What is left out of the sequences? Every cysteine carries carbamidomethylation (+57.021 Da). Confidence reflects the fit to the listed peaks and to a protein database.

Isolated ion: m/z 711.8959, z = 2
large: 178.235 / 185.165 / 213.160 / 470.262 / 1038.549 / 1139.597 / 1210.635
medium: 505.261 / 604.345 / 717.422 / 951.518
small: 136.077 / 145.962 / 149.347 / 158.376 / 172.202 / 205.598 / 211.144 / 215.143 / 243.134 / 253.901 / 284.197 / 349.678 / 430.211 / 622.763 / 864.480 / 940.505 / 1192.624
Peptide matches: {"VIATSSFLVEQTK": "very strong, 99%"}
Molecular formula: C64H107N15O21 | Calculated monoisotopic mass: 1421.7766 Da | Error: +0.5 ppm | Explained intensity: 77% | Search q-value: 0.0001
Peak identities: 505.261 (y4); 717.422 (y6 +LV); 864.480 (y7 +F); 951.518 (y8 +S); 1038.549 (y9 +S); 1139.597 (y10 +T); 1210.635 (y11 +A); 213.160 (b2 +VI); 284.197 (b3 +A); 1192.624 (y11-18); 185.165 (a2); 470.262 (LVEQ internal)

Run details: The study's record names Spodoptera frugiperda and Trichoplusia ni. Conditions of this sample: strain: High Five; material: cells; extract: tryptic peptides, high pH reversed-phase prefractionated; method: MaxQuant Andromeda peak list, HCD FTMS. Enzymatic digestion was performed using trypsin. Charge deconvolution was applied to those fragments whose charge was readable.